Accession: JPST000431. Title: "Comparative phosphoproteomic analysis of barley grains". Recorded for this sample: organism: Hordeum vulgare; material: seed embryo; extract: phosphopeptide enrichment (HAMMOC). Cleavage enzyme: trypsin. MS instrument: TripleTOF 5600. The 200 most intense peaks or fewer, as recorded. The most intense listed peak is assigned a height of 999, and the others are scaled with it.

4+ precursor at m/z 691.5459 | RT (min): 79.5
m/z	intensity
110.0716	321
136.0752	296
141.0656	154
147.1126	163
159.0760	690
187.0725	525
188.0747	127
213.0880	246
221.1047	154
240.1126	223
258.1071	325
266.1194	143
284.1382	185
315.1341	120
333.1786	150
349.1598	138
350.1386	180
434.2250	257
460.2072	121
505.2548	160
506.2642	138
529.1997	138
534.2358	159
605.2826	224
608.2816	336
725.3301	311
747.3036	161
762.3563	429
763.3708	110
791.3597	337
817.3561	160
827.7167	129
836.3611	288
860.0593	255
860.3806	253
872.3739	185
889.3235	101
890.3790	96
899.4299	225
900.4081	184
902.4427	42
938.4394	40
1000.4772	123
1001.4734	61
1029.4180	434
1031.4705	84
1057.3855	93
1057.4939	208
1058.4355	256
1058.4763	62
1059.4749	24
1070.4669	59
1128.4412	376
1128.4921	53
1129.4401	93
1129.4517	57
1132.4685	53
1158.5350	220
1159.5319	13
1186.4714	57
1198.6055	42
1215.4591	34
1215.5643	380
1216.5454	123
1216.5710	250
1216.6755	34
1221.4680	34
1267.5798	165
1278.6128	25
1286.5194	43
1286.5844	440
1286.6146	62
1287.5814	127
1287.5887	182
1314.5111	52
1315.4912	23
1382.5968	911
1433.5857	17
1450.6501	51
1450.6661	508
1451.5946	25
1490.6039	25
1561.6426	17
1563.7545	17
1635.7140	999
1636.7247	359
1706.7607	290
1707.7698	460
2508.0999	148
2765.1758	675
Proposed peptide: DAAGQQHT(ph)PAAGEYAGTGTHGAEATGEK
ID confidence: confident
Modifications: phosphorylation on T8; Calculated monoisotopic mass: 2762.1569 Da; Explained intensity: 54%; Cleavages seen: 18 of 27; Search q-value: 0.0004
Identified fragments: y1 = 147.1126 | y3 = 333.1786 | y4 = 434.2250 | y5 = 505.2548 | y8 = 762.3563 | y9 = 899.4299 | y10 = 1000.4772 | y11 = 1057.4939 | y12 = 1158.5350 | y13 = 1215.5643 | y13^2+ = 608.2816 | y14 = 1286.5844 | y15^2+ = 725.3301 | y17 = 1635.7140 | y18 = 1706.7607 | b2 = 187.0725 | b3 = 258.1071 | b4 = 315.1341 | b8 = 889.3235 | b10^2+ = 529.1997 | b11 = 1128.4412 | b13 = 1314.5111 | b13-H3PO4 = 1216.5454 | b15-H3PO4 = 1450.6501 | a2 = 159.0760 | a13 = 1286.5194 | imm H = 110.0716 | imm Y = 136.0752 | b2 isotope = 188.0747 | y10 isotope = 1001.4734 | b11 isotope = 1129.4401 | b11 isotope = 1129.4517 | y12 isotope = 1159.5319 | y13 isotope = 1216.5710 | y14 isotope = 1287.5814 | y14 isotope = 1287.5887 | y17 isotope = 1636.7247 | y18 isotope = 1707.7698